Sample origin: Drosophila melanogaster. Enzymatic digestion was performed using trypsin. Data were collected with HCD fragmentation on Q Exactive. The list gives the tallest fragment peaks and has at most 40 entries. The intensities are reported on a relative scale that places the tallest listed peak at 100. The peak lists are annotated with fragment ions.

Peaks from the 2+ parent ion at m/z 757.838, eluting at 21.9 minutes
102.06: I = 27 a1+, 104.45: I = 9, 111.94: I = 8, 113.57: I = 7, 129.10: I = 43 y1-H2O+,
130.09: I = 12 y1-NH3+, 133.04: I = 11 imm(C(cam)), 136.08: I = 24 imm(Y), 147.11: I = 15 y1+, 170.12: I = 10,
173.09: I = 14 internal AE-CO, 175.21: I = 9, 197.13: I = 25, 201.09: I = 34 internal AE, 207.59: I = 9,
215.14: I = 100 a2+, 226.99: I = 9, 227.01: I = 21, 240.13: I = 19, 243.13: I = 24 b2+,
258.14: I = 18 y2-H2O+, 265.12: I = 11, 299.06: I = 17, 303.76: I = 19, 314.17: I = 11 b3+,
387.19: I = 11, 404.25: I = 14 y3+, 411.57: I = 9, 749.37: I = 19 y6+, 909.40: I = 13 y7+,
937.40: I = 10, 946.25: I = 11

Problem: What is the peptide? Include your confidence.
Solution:
- ELAEYC(cam)TDEKEK, firm, 99%